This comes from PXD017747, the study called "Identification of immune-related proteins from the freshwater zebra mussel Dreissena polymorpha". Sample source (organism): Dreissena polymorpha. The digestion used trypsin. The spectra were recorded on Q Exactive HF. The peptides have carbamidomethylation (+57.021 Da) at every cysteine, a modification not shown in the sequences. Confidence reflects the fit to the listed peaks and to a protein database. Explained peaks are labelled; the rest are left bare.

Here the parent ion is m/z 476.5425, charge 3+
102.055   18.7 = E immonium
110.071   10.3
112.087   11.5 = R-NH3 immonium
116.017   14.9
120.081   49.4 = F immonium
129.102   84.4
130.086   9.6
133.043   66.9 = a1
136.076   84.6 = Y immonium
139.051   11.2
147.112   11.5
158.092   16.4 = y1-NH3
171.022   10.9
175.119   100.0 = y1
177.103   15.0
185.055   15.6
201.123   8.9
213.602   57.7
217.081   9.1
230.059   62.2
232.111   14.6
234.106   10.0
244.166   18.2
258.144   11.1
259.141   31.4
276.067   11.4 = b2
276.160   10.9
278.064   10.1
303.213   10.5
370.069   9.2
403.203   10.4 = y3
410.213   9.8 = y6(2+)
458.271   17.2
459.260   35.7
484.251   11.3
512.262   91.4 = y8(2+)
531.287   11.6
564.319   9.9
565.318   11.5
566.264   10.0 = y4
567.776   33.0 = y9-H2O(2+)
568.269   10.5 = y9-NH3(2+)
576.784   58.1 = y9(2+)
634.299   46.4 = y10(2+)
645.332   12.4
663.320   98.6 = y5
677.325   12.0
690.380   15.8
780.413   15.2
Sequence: CDEGFRPYNNR
Est. probability: 99%
Could also be: -
PTMs: only the fixed ones; Precursor mass error: +0.6 ppm; Explained intensity: 55%; Bond coverage: 8 of 10; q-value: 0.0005; Order not shown by the fragments: G4-F5